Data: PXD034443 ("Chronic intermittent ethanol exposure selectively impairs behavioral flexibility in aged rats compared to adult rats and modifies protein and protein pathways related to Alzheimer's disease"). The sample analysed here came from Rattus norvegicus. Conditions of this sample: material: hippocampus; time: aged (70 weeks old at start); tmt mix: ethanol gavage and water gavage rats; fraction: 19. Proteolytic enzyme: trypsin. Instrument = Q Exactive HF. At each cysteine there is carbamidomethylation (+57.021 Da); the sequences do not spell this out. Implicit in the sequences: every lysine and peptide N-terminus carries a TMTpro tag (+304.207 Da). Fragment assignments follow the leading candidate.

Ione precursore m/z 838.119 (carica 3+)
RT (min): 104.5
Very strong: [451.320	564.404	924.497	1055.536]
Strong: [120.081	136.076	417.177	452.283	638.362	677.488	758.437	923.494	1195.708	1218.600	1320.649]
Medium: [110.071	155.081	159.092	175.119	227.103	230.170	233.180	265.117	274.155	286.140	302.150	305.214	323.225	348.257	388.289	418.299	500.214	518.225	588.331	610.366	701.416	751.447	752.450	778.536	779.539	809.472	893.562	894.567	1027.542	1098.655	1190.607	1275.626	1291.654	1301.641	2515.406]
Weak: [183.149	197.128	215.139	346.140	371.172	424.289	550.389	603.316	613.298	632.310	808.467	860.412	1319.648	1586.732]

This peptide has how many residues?
It has 16 residues.

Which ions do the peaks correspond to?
[(451.320, "y1+ +K"), (564.404, "y2+ +L"), (677.488, "y3+ +L"), (778.536, "y4+ +T"), (893.562, "y5+ +D"), (452.283, "b1+ +F"), (638.362, "b2+ +W"), (751.447, "b3+ +L"), (808.467, "b4+ +G"), (923.494, "b5+ +D"), (424.289, "a1+"), (610.366, "a2+"), (155.081, "PG internal"), (197.128, "TL-H2O internal"), (215.139, "TL internal"), (265.117, "YT internal"), (286.140, "LGD internal"), (302.150, "PGF internal"), (417.177, "LGDM internal"), (518.225, "PGFDT internal"), (120.081, "F immonium"), (136.076, "Y immonium"), (159.092, "W immonium"), (305.214, "tag ion")]

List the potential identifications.
FWLGDMYTPGFDTLLK (prob. 0.99)

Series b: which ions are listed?
b1, b2, b3, b4 and b5.